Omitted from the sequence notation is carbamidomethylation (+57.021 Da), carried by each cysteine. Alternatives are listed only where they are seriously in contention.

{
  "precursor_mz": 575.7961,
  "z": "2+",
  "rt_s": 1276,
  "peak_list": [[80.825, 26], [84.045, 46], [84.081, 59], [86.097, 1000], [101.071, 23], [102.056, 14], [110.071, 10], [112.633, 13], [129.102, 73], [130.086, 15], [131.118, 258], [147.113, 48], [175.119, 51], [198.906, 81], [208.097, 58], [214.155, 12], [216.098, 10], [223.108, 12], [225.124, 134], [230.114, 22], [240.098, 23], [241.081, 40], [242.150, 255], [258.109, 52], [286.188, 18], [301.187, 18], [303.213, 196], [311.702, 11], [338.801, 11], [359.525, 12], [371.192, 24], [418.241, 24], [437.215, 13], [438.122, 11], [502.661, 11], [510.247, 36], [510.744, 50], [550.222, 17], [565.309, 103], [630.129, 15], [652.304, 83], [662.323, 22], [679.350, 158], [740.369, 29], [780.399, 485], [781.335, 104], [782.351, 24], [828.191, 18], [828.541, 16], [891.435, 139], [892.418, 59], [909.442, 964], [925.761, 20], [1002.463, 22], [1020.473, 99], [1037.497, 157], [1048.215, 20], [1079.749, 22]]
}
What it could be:
1) IQETNFDRK - 0.99
Formula: C49H79N15O17
Monoisotopic mass: 1149.5778 Da
Backbone bonds with an ion: 8 of 8
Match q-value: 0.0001
Observed mass: 1149.578 Da
Peaks accounted for:
84.045: immonium E-H2O
84.081: immonium K-NH3
86.097: immonium L/I
101.071: immonium Q
102.056: immonium E
129.102: y(1)-H2O
130.086: y(1)-NH3
147.113: y(1)
214.155: a(2)
216.098: TN internal
225.124: b(2)-NH3
230.114: QE-CO internal
240.098: QE-H2O internal
242.150: b(2)
258.109: QE internal
286.188: y(2)-NH3
303.213: y(2)
371.192: b(3)
418.241: y(3)
510.247: y(8)-H2O 2+
510.744: y(8)-NH3 2+
565.309: y(4)
662.323: y(5)-NH3
679.350: y(5)
780.399: y(6)
891.435: y(7)-H2O
892.418: y(7)-NH3
909.442: y(7)
1020.473: y(8)-NH3
1037.497: y(8)

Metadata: The sample comes from Schistosoma mansoni. Recorded for this sample: material: esophageal fragment; time: adult, 45 days after mouse infection. Digestion of the proteins employed trypsin.